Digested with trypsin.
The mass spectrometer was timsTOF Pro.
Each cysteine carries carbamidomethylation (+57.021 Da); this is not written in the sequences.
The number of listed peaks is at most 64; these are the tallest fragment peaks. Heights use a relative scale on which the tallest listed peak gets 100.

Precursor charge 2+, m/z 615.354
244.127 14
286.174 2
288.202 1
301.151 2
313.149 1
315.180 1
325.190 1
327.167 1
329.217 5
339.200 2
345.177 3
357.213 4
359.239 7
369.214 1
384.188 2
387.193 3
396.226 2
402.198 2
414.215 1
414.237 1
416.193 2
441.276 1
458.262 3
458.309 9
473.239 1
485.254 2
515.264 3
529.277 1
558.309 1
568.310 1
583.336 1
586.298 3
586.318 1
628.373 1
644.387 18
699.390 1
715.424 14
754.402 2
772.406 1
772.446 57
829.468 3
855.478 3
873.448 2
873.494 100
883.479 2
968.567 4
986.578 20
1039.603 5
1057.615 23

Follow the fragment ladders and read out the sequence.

Precursor record: m/z 615.354 | charge 2+ | neutral mass 1228.693 Da.

y-ion series, C-terminus onward, starting at 19.018 (water plus a proton):
y2 288.202: +269.184 = maybe L/I + R; order not shown
y3 359.239: +71.037 = A
y4 458.309: +99.070 = V
y5 644.387: +186.078 = W
y6 715.424: +71.037 = A
y7 772.446: +57.022 = G
y8 873.494: +101.048 = T
y9 986.578: +113.084 = L/I
y10 1057.615: +71.037 = A
Subtract the last y ion from the whole peptide (MH+): 172.09 = maybe A + T; order not shown

From the N-terminus, the b series, with one proton (1.007) as its origin:
b? 244.127: +243.120 = maybe D + K, or G + W, or R + S; order not shown
b? 357.213: +113.086 = L/I
b? 458.262: +101.049 = T
b? 586.318: +128.056 = maybe Q, or A + G; order not shown

Partial sequence: (172.09 Da)ALTGAWVA(269.184 Da). Read L as L or I.

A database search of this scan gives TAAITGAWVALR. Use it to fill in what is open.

The gap of 172.09 is TA, calculated 172.085.
The gap of 269.184 is LR, calculated 269.185.
Whole peptide: calculated 1228.693 Da, measured 1228.693.

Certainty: 99%
Marked peaks:
m/z 288.202: y2
m/z 359.239: y3
m/z 458.309: y4
m/z 644.387: y5
m/z 715.424: y6
m/z 772.446: y7
m/z 873.494: y8
m/z 986.578: y9
m/z 1057.615: y10
m/z 244.127: b3
m/z 357.213: b4
m/z 458.262: b5
m/z 586.318: b7
m/z 855.478: y8-H2O
m/z 968.567: y9-H2O
m/z 1039.603: y10-H2O
m/z 339.200: b4-H2O
m/z 568.310: b7-H2O
m/z 329.217: a4
m/z 286.174: internal AIT
m/z 414.215: internal GAWV
m/z 416.193: internal TGAW